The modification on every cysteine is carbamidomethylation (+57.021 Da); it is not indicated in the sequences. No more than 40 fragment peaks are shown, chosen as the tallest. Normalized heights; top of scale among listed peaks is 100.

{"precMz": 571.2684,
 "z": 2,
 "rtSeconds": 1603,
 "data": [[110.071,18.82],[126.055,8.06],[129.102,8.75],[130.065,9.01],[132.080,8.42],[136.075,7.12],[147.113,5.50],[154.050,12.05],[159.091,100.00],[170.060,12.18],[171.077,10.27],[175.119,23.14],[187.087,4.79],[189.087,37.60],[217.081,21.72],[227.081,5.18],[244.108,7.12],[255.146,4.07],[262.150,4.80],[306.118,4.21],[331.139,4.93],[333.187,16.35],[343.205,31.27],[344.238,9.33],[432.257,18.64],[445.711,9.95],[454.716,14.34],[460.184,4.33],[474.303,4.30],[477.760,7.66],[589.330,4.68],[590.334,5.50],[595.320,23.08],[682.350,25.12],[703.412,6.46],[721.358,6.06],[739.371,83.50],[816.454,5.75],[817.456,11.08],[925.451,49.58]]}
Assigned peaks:
  175.119 y1 +R
  262.150 y2 +S
  333.187 y3 +A
  432.257 y4 +V
  595.320 y5 +Y
  682.350 y6 +S
  739.371 y7 +G
  925.451 y8 +W
  217.081 b2 +SE
  460.184 b4 +WG
  721.358 y7-H2O
  454.716 y8-NH3++
  189.087 a2
  244.108 WG internal
  331.139 WGS internal
  136.075 imm Y
  159.091 imm W
Potential peptides:
- SEWGSYVASR - 99%
PTMs: none | Chemical formula: C50H72N14O17 | Precursor mass error: +2.0 ppm | Bond coverage: 8 of 9 | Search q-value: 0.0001 | Order not fixed by the main ion series: S1-E2

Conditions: Proteolytic enzyme: trypsin. Precursors were fragmented using HCD; instrument: Q Exactive.